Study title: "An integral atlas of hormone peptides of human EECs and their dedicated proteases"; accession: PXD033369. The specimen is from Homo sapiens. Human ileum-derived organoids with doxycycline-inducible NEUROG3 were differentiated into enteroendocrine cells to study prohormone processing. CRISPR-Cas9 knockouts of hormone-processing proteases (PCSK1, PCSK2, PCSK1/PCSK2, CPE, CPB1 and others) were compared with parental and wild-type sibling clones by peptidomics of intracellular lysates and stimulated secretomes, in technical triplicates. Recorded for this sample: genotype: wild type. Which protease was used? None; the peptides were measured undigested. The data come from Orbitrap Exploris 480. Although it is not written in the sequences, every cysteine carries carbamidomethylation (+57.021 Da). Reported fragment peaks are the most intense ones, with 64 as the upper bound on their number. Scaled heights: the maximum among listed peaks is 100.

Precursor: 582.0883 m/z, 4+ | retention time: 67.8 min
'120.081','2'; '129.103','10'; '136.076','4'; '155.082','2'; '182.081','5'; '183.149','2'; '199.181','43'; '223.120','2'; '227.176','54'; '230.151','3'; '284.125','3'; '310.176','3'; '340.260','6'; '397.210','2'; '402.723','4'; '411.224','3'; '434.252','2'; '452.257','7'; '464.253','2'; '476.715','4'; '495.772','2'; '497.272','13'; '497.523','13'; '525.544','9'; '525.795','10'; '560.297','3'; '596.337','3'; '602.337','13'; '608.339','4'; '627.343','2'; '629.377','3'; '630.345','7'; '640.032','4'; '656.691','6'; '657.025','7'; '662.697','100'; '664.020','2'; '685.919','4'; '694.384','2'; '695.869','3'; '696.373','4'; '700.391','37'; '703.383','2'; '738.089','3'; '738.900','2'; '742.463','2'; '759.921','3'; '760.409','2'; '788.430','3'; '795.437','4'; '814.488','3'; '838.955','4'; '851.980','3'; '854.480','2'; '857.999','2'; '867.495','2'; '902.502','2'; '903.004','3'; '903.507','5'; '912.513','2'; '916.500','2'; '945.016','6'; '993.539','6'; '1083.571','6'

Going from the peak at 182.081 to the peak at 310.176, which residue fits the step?
Peak-to-peak difference 128.095; matches lysine (K), residue mass 128.095.

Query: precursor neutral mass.
With 1.00728 as the proton mass, (m/z − 1.00728) × 4 = 2324.324 Da.

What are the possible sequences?
LLLPGELAKHAVSEGTKAVTKY
Assignment confidence: 0.99
Competing matches: nothing close

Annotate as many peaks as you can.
{"y19+++": 662.697, "b2": 227.176, "a2": 199.181, "y20+++": 700.391, "y19++++ M+1": 497.523, "y19++++": 497.272, "y20++++ M+1": 525.795, "y20++++": 525.544, "y18+++": 630.345, "b3": 340.260, "y19++": 993.539, "y18++": 945.016, "y10": 1083.571, "y1": 182.081, "Imm-Y": 136.076, "y15++": 795.437, "y13++ M+1": 696.373, "int(PGE)": 284.125, "y13++": 695.869, "int(TK)": 230.151, "y2": 310.176, "y16++": 851.980, "y3": 411.224, "y21+++": 738.089, "y14++": 759.921, "y8": 867.495, "int(PG)": 155.082, "int(LPGE)": 397.210, "y12++": 627.343, "y8++": 434.252, "y17++": 916.500, "y13+++": 464.253}